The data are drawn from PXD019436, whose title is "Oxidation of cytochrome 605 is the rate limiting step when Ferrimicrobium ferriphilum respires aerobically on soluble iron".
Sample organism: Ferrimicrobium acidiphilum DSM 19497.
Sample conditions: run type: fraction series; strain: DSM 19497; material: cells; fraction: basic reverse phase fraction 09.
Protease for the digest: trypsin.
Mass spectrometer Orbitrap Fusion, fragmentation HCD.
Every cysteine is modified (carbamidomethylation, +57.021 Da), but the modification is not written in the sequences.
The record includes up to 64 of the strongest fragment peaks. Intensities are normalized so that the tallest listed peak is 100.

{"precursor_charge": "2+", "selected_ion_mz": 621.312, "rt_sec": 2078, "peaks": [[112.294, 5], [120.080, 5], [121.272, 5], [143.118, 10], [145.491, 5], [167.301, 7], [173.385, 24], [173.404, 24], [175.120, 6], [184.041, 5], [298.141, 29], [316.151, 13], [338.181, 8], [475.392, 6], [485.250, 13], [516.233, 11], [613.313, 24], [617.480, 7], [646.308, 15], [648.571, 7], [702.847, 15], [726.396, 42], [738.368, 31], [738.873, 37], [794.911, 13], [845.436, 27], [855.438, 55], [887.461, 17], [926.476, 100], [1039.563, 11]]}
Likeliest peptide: DSIAELQFYR (secure, 99%)
PTMs: none
Calculated mass: 1240.6088 Da
Bond coverage: 8 of 9
Order not shown by the fragments: D1-S2
Explained peaks: imm(F) 120.080 | y1 175.120 | b3-H2O 298.141 | b3 316.151 | y2 338.181 | y3 485.250 | b5 516.233 | y4 613.313 | y5 726.396 | y6 855.438 | y7 926.476 | y8 1039.563